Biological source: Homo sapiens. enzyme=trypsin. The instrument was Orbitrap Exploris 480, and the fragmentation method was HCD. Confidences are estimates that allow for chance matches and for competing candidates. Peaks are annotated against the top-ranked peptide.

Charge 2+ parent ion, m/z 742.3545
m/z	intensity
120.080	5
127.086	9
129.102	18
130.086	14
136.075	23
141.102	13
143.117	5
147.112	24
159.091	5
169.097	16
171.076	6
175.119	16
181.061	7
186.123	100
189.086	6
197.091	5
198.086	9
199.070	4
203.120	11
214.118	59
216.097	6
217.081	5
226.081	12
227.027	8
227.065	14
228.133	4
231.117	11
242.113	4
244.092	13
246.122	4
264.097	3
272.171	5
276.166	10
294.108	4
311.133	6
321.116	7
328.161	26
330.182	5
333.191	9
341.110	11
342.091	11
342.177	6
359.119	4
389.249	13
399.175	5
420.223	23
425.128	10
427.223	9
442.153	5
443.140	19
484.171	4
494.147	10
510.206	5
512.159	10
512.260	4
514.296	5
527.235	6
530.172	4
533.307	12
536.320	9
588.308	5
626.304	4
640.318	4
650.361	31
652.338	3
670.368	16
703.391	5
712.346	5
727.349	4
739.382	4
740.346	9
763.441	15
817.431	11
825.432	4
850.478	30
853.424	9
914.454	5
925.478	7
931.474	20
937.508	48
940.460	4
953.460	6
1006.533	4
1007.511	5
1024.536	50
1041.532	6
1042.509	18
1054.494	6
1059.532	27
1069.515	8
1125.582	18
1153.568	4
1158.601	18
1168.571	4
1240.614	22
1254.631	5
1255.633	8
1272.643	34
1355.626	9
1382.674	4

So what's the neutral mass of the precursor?
1482.694 Da, which is the difference m/z − 1.00728 multiplied by 2.

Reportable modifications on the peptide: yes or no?
No, none to report.

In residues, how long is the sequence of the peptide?
Residues: 13.

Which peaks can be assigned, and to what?
175.119 y1
276.166 y2
389.249 y3
536.320 y4
650.361 y5
763.441 y6
850.478 y7
937.508 y8
1024.536 y9
1125.582 y10
1240.614 y11
244.092 b2
359.119 b3
1006.533 y9-H2O
1007.511 y9-NH3
226.081 b2-H2O
227.065 b2-NH3
341.110 b3-H2O
342.091 b3-NH3
442.153 b4-H2O
443.140 b4-NH3
530.172 b5-NH3
216.097 a2
120.080 imm F

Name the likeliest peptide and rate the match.
QDDTSSSINFLTR (very strong, 99%)

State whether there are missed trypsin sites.
It has none.

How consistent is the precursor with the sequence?
We calculate m/z 742.3548, so the error is -0.4 ppm.

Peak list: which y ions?
y1, y2, y3, y4, y5, y6, y7, y8, y9, y10 and y11.